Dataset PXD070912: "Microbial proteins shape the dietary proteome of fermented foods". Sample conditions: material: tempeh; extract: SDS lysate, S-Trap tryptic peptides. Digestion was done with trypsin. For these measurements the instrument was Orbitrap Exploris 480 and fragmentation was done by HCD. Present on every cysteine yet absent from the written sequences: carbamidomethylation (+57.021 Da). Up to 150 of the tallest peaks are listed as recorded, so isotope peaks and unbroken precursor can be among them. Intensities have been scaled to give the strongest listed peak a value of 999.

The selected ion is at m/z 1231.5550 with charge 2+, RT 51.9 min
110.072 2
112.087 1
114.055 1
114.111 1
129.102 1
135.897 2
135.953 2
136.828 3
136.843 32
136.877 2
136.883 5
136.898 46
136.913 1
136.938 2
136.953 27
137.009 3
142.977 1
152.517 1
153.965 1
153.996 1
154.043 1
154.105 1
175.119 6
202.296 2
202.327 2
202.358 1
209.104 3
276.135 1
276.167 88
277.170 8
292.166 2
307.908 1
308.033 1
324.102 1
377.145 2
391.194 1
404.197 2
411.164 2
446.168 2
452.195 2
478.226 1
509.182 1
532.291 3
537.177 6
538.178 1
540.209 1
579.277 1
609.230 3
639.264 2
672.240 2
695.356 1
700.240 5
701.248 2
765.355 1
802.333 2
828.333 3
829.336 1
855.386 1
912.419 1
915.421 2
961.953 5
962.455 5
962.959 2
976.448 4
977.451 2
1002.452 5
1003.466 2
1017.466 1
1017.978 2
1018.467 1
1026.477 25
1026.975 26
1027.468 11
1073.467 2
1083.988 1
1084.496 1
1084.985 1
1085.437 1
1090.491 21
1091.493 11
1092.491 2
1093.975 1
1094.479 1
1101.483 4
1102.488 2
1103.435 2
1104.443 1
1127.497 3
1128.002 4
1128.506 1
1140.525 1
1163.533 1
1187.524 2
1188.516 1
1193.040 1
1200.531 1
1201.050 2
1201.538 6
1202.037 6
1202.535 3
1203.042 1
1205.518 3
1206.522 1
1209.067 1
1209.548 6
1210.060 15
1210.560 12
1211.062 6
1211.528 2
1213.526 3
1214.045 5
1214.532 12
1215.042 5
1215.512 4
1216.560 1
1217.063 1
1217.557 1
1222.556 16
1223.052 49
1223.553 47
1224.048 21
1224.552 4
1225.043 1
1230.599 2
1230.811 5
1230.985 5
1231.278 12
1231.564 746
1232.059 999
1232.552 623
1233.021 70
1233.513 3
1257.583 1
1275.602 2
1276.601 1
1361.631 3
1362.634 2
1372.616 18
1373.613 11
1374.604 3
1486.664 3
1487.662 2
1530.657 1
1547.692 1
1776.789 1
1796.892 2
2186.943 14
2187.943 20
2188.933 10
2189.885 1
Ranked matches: {"HASDEVYLGERDNPNWTSDTR": "99%"}
Modifications: none | Calculated monoisotopic mass: 2461.0894 Da | Cleavages seen: 17 of 20 | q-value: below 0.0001 | Precursor neutral mass: 2461.095 Da | Residues the ladder does not order: H1-A2, G9-E10, P14-N15
Ions assigned: {"110.072": "immonium H", "112.087": "immonium R-NH3", "175.119": "y1", "209.104": "b2", "276.167": "y2", "277.170": "y2 13C", "391.194": "y3", "411.164": "b4", "478.226": "y4", "540.209": "b5", "579.277": "y5", "639.264": "b6", "765.355": "y6", "802.333": "b7", "912.419": "y15(2+)", "915.421": "b8", "961.953": "y16(2+)", "962.455": "y16(2+) 13C", "962.959": "y16(2+) 13C2", "976.448": "y8", "977.451": "y8 13C", "1017.466": "y17-H2O(2+)", "1026.477": "y17(2+)", "1026.975": "y17(2+) 13C", "1073.467": "y9-NH3", "1083.988": "y18(2+)", "1084.496": "y18(2+) 13C", "1090.491": "y9", "1091.493": "y9 13C", "1092.491": "y9 13C2", "1093.975": "b19(2+)", "1094.479": "b19(2+) 13C", "1101.483": "b10", "1102.488": "b10 13C", "1127.497": "y19(2+)", "1128.002": "y19(2+) 13C", "1128.506": "y19(2+) 13C2", "1187.524": "y10-H2O", "1205.518": "y10", "1206.522": "y10 13C", "1222.556": "p-H2O(2+)", "1223.052": "p-NH3(2+)", "1223.553": "p-NH3(2+) 13C", "1224.048": "p-NH3(2+) 13C2", "1224.552": "p-NH3(2+) 13C3", "1257.583": "b11", "1361.631": "y11", "1362.634": "y11 13C", "1372.616": "b12", "1373.613": "b12 13C", "1486.664": "b13", "1487.662": "b13 13C", "1530.657": "y13-NH3", "1547.692": "y13", "2186.943": "b19", "2187.943": "b19 13C", "2188.933": "b19 13C2"}